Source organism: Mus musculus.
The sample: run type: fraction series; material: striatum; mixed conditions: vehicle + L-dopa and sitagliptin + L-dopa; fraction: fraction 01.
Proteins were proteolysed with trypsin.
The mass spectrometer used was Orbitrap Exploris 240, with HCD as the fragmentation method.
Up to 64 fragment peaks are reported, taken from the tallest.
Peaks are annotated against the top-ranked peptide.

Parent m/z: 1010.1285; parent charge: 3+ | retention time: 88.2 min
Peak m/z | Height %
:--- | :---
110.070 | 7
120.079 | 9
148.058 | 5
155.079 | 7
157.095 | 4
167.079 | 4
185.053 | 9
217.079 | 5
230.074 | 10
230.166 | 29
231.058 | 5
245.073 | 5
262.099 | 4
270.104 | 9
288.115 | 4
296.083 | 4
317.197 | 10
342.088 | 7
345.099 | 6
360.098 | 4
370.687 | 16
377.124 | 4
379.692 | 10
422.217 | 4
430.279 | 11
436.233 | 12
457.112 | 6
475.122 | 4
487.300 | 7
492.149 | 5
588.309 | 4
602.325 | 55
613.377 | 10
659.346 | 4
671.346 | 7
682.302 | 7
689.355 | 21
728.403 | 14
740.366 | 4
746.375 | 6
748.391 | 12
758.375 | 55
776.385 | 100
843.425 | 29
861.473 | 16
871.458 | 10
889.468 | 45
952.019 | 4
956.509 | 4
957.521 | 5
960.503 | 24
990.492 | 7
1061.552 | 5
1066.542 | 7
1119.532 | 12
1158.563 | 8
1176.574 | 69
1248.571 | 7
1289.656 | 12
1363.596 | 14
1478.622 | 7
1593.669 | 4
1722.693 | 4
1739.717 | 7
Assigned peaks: 120.079 -> imm. F, 148.058 -> y1, 217.079 -> int(TD), 230.074 -> int(N(deam)N), 230.166 -> whole tag, 231.058 -> int(DD), 245.073 -> y2-NH3, 262.099 -> y2, 270.104 -> int(ATD-H2O), 288.115 -> int(ATD), 317.197 -> b1, 345.099 -> int(DN(deam)N), 360.098 -> y3-NH3, 377.124 -> y3, 430.279 -> b2, 475.122 -> y4-NH3, 487.300 -> b3, 492.149 -> y4, 588.309 -> int(K(tmt)DD), 602.325 -> b4, 613.377 -> int(PSAK(tmt)), 659.346 -> int(AK(tmt)DD), 671.346 -> b5-H2O, 689.355 -> b5, 728.403 -> int(PSAK(tmt)D), 748.391 -> a6, 758.375 -> b6-H2O, 776.385 -> b6, 843.425 -> int(PSAK(tmt)DD), 861.473 -> a7, 871.458 -> b7-H2O, 889.468 -> b7, 960.503 -> b8, 1061.552 -> b9, 1066.542 -> b17^2, 1158.563 -> b10-H2O, 1176.574 -> b10, 1289.656 -> b11, 1722.693 -> y13-NH3, 1739.717 -> y13
Assignment: (tmt)-SLGDSSLATDLPSAK(tmt)DDFEEDN(deam)NE
Conf.: more likely than not
Close rivals: (tmt)-SLGDSSLATDLPSAK(tmt)DDFEEDNN(deam)E - less likely
The site of the modification is ambiguous.
Source protein: Isoform 3 of Ankyrin-2 (Ank2, Q8C8R3-3)
Taxon: Mus musculus